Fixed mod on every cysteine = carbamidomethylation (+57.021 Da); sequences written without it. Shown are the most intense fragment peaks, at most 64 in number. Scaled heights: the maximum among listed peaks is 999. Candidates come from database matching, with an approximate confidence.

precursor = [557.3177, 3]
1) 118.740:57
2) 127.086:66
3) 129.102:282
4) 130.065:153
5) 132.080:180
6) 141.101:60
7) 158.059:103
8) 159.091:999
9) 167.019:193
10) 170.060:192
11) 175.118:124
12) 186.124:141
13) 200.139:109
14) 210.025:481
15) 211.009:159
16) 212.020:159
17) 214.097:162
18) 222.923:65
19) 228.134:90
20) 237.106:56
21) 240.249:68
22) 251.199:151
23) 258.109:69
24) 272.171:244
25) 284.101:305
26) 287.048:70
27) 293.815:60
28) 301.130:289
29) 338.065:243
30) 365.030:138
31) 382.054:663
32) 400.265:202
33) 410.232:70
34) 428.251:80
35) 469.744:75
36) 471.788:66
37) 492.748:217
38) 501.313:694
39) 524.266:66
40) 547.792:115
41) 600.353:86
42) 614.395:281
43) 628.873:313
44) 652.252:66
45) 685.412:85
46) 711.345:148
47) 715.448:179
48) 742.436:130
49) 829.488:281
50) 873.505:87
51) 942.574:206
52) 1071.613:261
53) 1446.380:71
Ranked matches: {"WNIGKELNTLTKPR": "very strong"}
Elemental formula: C75H124N22O21
Theoretical neutral mass: 1668.9311 Da
Error: +0.1 ppm
Backbone bonds with an ion: 13 of 13
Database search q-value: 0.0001
Observed mass: 1668.931 Da
Order taken from the database: none
Interpreted peaks:
ion	m/z
imm(W)	159.09
y1+	175.12
internal-GK	186.12
internal-NI-CO	200.14
internal-NI	228.13
y2+	272.17
b2-NH3+	284.10
b2+	301.13
y3+	400.27
internal-IGKE	428.25
b8-NH3++	469.74
y8++	471.79
y4+	501.31
y10++	600.35
y5+	614.40
y11++	628.87
y12++	685.41
b6-NH3+	711.35
y6+	715.45
y13++	742.44
y7+	829.49
y8+	942.57
y9+	1071.61

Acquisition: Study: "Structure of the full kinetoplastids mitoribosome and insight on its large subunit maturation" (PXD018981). The study's record names Leishmania tarentolae and Trypanosoma cruzi cruzi. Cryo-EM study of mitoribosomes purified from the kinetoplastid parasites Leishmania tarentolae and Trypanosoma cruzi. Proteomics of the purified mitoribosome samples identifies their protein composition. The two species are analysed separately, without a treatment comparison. The proteins had been digested by trypsin. Data were collected on Q Exactive.